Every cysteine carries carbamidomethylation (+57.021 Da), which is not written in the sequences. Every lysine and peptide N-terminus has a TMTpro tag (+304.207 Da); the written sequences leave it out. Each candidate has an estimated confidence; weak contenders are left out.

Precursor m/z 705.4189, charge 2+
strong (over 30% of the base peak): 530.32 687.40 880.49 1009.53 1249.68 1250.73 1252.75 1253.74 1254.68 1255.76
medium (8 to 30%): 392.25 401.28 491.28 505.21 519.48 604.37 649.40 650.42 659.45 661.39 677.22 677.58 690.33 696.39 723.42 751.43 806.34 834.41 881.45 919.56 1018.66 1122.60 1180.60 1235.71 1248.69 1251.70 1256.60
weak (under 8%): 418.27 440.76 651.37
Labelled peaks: 392.25 [b1+], 401.28 [y3+], 440.76 [b5++], 491.28 [b2+], 530.32 [y4+], 604.37 [b3+], 659.45 [y5+], 696.39 [precursor-H2O++], 723.42 [a4+], 751.43 [b4+], 806.34 [y6+], 880.49 [b5+], 881.45 [b5+ 13C], 919.56 [y7+], 1009.53 [b6+], 1018.66 [y8+], 1122.60 [b7+], 1235.71 [b8+]
Ranking:
* SVLFEELLR (confident, 99%)
Formula: C59[13C]7H109N13[15N]2O18
Calculated mass: 1408.8251 Da
Mass error: -1.3 ppm
Intensity explained: 36%
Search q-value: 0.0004
Order not fixed by the main ion series: none

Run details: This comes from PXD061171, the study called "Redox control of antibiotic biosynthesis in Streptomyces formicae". Sampled organism(s): Streptomyces formicae. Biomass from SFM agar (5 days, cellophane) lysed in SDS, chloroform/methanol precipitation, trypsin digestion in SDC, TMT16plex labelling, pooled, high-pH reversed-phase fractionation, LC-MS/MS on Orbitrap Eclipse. Conditions of this sample: material: whole-cell biomass; medium: SFM agar; time: 5 days growth. Digestion was done with trypsin. MS instrument: Orbitrap Eclipse | fragmentation: CID. Low-resolution MS/MS; allow 0.5 m/z on fragment masses.